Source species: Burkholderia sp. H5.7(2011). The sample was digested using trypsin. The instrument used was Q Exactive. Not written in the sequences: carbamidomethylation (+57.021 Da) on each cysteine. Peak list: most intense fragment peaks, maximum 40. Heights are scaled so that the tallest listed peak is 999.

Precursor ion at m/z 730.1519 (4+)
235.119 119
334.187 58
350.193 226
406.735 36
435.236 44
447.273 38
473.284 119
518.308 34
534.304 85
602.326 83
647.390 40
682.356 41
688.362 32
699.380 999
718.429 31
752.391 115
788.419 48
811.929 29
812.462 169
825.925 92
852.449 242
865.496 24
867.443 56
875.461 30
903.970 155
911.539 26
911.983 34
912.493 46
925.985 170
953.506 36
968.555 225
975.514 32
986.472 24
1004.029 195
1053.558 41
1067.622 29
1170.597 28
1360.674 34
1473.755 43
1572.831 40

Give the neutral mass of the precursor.
2916.578 Da, found by subtracting 1.00728 from the m/z and multiplying the difference by 4.

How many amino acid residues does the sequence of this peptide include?
The peptide has 27 residues.

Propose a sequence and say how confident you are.
SIPHVIAFADGRPVDQFVGVLPEGQLR [99%]

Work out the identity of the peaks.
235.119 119 internal PH
334.187 58 internal PHV
350.193 226 y6(2+)
406.735 36 y7(2+)
435.236 44 b4
447.273 38 internal IPHV
473.284 119 y4
518.308 34 internal PHVIA
534.304 85 b5
602.326 83 y5
647.390 40 b6
682.356 41 y6-17
688.362 32 ?
699.380 999 y6
718.429 31 b7
752.391 115 ?
788.419 48 b15(2+)
811.929 29 ?
812.462 169 y7
825.925 92 ?
852.449 242 b16(2+)
865.496 24 b8
867.443 56 ?
875.461 30 ?
903.970 155 ?
911.539 26 y8
911.983 34 ?
912.493 46 ?
925.985 170 b17(2+)
953.506 36 ?
968.555 225 y9
975.514 32 b18(2+)
986.472 24 ?
1004.029 195 b19(2+)
1053.558 41 b20(2+)
1067.622 29 y10
1170.597 28 ?
1360.674 34 ?
1473.755 43 ?
1572.831 40 ?

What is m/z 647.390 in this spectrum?
You are looking at b6 at m/z 647.390, which corresponds to the first 6 residues (SIPHVI), charge 1+.

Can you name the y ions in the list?
y4, y5, y6, y7, y8, y9 and y10.